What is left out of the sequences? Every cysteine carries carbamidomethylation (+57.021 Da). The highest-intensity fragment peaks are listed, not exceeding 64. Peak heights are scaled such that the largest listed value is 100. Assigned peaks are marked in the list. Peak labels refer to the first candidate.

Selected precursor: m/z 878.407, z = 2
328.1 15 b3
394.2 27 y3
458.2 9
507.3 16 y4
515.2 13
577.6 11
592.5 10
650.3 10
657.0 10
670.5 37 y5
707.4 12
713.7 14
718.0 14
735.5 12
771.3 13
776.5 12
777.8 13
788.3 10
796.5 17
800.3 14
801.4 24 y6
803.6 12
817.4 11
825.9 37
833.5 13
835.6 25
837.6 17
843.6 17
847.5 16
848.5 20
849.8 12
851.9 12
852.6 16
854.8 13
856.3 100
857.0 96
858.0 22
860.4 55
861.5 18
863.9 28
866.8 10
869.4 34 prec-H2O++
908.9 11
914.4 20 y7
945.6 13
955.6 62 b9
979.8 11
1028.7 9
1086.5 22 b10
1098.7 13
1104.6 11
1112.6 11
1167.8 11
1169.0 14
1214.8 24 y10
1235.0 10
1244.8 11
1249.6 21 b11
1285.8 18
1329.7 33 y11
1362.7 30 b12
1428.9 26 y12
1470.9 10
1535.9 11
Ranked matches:
1) [+43.0058]-GNIVDGDQIMYICSK, fairly high, 85%
2) something else, very low, 15%
Elemental formula: C73H118N20O26S2
Calculated mass: 1754.7968 Da
Explained intensity: 30%
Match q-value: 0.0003
Source protein: Phosphoglucosamine mutase (glmM, O34824)
Residues: 253-267
Taxon: Bacillus subtilis
Order not fixed by the main ion series: G1-I3, G6-Q8, C13-K15

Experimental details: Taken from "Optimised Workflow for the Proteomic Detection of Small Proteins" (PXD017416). Sample organism: Bacillus subtilis subsp. subtilis str. 168. Experimental condition: strain: 168 trp+; material: cells; extract: Lys-C digest; method: LTQ Orbitrap Elite, CID. Which fragmentation method? CID. Expect fragment mass errors of up to 0.5 m/z.